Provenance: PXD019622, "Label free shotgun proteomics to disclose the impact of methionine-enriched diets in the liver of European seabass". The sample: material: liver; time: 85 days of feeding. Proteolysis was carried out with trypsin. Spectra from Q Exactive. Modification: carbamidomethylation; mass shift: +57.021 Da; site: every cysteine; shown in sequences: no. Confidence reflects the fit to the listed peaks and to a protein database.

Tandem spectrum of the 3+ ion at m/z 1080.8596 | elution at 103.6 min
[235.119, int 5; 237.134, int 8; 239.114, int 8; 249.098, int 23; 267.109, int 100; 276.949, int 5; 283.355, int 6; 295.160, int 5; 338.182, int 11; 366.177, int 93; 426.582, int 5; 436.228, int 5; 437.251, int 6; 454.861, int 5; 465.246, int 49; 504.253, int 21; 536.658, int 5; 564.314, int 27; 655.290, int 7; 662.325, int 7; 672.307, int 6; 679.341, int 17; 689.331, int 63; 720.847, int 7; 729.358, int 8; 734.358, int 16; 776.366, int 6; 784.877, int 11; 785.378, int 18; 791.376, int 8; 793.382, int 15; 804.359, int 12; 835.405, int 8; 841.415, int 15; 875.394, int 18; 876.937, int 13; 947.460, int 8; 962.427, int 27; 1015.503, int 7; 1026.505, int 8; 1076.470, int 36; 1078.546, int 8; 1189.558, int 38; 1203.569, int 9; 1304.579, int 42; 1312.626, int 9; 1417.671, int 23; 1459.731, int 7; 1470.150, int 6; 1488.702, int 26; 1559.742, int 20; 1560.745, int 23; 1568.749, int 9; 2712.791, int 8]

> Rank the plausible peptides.
[Acetyl]-SHVVVDNPHGLDQQLAALDLNSADGQGGGTGR, firm, 99%

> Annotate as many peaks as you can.
235.119 = internal PH; 237.134 = internal HV; 239.114 = a2; 249.098 = b2-H2O; 267.109 = b2; 338.182 = a3; 366.177 = b3; 437.251 = a4; 465.246 = b4; 504.253 = y6; 564.314 = b5; 672.307 = y8-NH3; 679.341 = b6; 689.331 = y8; 720.847 = b13^2; 784.877 = b14^2; 785.378 = b14^2 isotope; 793.382 = b7; 804.359 = y9; 841.415 = b15^2; 875.394 = y10; 876.937 = b16^2; 962.427 = y11; 1026.505 = b19^2; 1076.470 = y12; 1189.558 = y13; 1304.579 = y14; 1312.626 = b12; 1417.671 = y15; 1488.702 = y16; 1559.742 = y17; 1560.745 = y17 isotope; 1568.749 = b14

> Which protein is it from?
RNA helicase (ddx3xa, A0A8C4H6Q7), residues 2 to 33.

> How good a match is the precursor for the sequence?
Expected m/z 1080.8591; deviation +0.4 ppm.